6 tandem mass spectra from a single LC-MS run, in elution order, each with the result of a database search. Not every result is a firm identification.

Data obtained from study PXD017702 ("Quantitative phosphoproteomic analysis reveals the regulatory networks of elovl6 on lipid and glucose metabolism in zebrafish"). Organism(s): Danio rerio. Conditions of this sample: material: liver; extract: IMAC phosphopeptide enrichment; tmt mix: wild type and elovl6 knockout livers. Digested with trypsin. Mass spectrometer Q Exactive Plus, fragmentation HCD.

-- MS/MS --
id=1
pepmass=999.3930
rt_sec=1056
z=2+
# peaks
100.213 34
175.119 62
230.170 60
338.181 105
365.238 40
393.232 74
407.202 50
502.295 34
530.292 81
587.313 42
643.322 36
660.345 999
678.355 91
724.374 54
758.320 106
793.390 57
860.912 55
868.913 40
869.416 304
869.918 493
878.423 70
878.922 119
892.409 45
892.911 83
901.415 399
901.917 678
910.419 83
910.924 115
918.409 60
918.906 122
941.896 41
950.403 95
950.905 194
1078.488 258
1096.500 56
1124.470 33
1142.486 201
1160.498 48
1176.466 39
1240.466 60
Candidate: [+229.1629]-YHGHS[+79.9663]M[+15.9949]SDPGVS[+79.9663]YR
Posterior probability: 75%
Competing matches: [+229.1629]-YHGHSM[+15.9949]S[+79.9663]DPGVS[+79.9663]YR [20%]
The doubt is over which residue is modified.
Annotation (top candidate): 175.119 y1, 338.181 y2, 758.320 y6, 393.232 b1, 530.292 b2, 587.313 b3, 724.374 b4, 1240.466 b8, 407.202 y3-98, 660.345 y6-98, 793.390 b5-98, 1142.486 b8-98, 1176.466 b8-64, 365.238 a1, 502.295 a2, 950.403 precursor-98^2, 230.170 whole tag, 950.905 precursor-98^2+i

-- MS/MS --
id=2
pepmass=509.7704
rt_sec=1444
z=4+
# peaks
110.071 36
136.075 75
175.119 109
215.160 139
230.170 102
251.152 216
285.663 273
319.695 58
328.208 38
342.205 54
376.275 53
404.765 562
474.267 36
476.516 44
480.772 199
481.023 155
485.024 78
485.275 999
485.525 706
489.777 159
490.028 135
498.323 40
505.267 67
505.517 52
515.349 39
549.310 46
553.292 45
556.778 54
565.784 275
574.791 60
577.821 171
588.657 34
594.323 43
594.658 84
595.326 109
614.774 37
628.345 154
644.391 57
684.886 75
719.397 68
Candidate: [+229.1629]-RDS[+79.9663]LTGSSDLYK[+229.1629]R
Posterior probability: 99%
Precursor mass error: +1.0 ppm; Intensity explained: 71%; Species: Danio rerio
Annotation: 175.119 y1, 404.765 y4^2, 549.310 y7^2, 577.821 y8^2, 628.345 y9^2, 684.886 y10^2, 251.152 b2^2, 614.774 b9^2, 515.349 y2-17, 719.397 y11-98^2, 285.663 b3-98^2, 342.205 b4-98^2, 565.784 b9-98^2, 485.275 precursor-98^4, 505.267 precursor-18^4, 505.517 precursor-17^4, 136.075 Y immonium, 230.170 whole tag, 485.525 precursor-98^4+i

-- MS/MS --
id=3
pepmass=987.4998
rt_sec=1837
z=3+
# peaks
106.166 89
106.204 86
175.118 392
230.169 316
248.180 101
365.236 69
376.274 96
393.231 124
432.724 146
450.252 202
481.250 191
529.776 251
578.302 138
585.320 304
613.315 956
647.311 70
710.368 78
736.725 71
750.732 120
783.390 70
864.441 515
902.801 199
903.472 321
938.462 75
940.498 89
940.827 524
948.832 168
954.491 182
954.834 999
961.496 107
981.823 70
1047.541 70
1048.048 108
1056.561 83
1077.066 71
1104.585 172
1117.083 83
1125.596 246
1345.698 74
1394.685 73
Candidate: [+229.1629]-YGYPPGPPPPPPPPPPRRS[+79.9663]PYPDR
Posterior probability: 90%
Precursor mass error: +1.3 ppm; Intensity explained: 57%; Species: Danio rerio
Annotation: 175.118 y1, 647.311 y5, 783.390 y21^3, 393.231 b1, 450.252 b2, 613.315 b3, 710.368 b4, 864.441 b6, 961.496 b7, 1125.596 y9-98, 1077.066 y20-98^2, 365.236 a1, 585.320 a3, 954.834 precursor-98^3, 981.823 precursor-17^3, 230.169 whole tag

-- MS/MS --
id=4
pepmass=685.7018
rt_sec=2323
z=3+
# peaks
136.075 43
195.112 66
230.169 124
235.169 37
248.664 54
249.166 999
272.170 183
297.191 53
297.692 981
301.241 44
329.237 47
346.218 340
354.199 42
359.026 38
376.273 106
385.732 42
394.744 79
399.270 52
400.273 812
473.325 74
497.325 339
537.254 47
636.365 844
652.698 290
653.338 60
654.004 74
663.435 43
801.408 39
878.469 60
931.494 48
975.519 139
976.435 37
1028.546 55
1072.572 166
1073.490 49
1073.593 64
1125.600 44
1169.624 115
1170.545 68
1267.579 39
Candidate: [+229.1629]-VAPPPPPPPPPLETS[+79.9663]PR
Posterior probability: 90%
Competing matches: [+229.1629]-VAPPPPPPPPPLET[+79.9663]SPR [5%]
The doubt is over which residue is modified.
Precursor mass error: +1.5 ppm; Intensity explained: 33%; Species: Danio rerio
Annotation (top candidate): 272.170 y2, 976.435 y8, 1073.490 y9, 537.254 y9^2, 1170.545 y10, 329.237 b1, 400.273 b2, 497.325 b3, 878.469 y8-98, 975.519 y9-98, 1072.572 y10-98, 1169.624 y11-98, 301.241 a1, 230.169 whole tag

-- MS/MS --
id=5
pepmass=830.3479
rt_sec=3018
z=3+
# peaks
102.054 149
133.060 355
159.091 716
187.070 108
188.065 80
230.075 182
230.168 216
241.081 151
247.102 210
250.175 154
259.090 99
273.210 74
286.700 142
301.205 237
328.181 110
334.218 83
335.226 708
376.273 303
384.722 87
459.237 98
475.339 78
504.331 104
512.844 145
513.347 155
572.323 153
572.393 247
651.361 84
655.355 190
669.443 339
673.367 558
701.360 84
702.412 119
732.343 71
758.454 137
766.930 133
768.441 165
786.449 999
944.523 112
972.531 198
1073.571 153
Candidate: [+229.1629]-DNLTLWTSDQQDS[+79.9663]EGGDANN
Posterior probability: 60%
Competing matches: [+229.1629]-DNLTLWTS[+79.9663]DQQDSEGGDANN [30%]
The doubt is over which residue is modified.
Species: Danio rerio
Annotation (top candidate): 133.060 y1, 247.102 y2, 459.237 b2, 572.323 b3, 673.367 b4, 786.449 b5, 972.531 b6, 1073.571 b7, 230.075 y2-17, 655.355 b4-18, 768.441 b5-18, 758.454 a5, 187.070 int(EG), 102.054 E immonium, 159.091 W immonium, 230.168 whole tag

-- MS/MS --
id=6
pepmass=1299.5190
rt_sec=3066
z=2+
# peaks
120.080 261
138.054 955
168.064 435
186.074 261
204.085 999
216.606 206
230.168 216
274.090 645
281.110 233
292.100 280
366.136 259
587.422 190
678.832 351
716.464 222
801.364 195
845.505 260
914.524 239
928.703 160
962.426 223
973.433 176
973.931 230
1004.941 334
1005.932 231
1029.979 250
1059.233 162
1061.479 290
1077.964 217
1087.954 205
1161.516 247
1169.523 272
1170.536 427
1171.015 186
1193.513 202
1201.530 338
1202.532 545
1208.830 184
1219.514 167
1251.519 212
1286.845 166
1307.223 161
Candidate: [+229.1629]-K[+229.1629]EES[+79.9663]EES[+79.9663]DEDM[+15.9949]GFGLFD
Posterior probability: 90%
Precursor mass error: +0.9 ppm; Intensity explained: 14%
Annotation: 281.110 y2, 587.422 b1, 716.464 b2, 845.505 b3, 914.524 b4-98, 120.080 F immonium, 230.168 whole tag